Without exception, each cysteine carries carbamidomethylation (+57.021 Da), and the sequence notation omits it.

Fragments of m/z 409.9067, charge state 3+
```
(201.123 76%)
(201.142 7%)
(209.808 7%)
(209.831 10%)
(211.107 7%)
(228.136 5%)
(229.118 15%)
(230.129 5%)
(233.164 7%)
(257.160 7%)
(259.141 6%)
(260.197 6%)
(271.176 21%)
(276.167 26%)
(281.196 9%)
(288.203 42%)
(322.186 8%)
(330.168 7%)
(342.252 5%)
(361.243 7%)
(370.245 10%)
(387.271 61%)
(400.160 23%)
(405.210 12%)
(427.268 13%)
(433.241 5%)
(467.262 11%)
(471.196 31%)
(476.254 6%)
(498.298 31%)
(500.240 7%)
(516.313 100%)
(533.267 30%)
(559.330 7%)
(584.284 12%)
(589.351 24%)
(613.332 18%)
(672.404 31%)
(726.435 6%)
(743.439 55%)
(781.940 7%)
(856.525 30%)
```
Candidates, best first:
1) DAGKIAGLDVLR: very strong
Modified residues: none
Monoisotopic mass: 1226.6983 Da
Mass error: -0.0 ppm
Backbone bonds with an ion: 6 of 11
Protein: Chaperone protein DnaK (dnaK, A0ABT6F1E4)
Protein positions: 155-166
Measured neutral mass: 1226.698 Da
Order taken from the database: D1-K4, L8-D9, L11-R12
Peak labels: int AGK (257.16), y2-NH3 (271.18), y2 (288.20), y3-NH3 (370.25), y3 (387.27), b5-H2O (467.26), b7 (613.33), y6 (672.40), y7 (743.44), y8 (856.53)

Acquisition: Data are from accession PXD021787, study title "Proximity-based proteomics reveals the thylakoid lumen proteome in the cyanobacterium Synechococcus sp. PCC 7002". The study's record names Synechococcus sp. and Picosynechococcus sp. PCC 7002. The sample: strain: PCC 7002; material: cells; medium: A+ medium, 37 °C, continuous light; treatment: biotin-phenol 2.5 mM 30 min then H2O2 10 mM 1 min (APEX2 labelling); extract: streptavidin enrichment of biotinylated proteins, on-bead trypsin digest. Enzyme: trypsin. The mass spectrometer used for acquisition was Q Exactive HF-X. Fragment m/z values are singly charged equivalents where a charge could be assigned, and as recorded otherwise.